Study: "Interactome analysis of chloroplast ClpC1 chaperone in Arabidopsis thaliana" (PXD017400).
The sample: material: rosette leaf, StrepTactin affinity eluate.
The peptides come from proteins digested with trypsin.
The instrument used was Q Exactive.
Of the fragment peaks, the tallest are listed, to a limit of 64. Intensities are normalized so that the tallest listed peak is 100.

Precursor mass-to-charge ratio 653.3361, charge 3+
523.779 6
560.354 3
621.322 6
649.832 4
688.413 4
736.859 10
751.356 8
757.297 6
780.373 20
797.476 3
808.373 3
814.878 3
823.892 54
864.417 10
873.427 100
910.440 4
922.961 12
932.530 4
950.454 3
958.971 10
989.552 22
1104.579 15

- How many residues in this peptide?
  Residues: 19.

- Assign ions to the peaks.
  560.354	y5
688.413	y7
932.530	y9
989.552	y10
1104.579	y11
621.322	y12^2+
649.832	y13^2+
736.859	y14^2+
780.373	y15^2+
823.892	y16^2+
873.427	y17^2+
922.961	y18^2+
814.878	y16-H2O^2+
864.417	y17-H2O^2+

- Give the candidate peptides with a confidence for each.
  {"IVVSSC(+71.04)GHDGPFGATGVKR": "90%"}

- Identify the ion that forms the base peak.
  m/z: 873.427 | Ion: y17^2+ | Description: the last 17 residues (VSSCGHDGPFGATGVKR), charge 2+

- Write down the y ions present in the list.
  y5, y7, y9, y10, y11, y12, y13, y14, y15, y16, y17 and y18.

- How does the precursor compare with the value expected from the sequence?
  That is an error of +1.3 ppm, since the calculated m/z is 653.3353.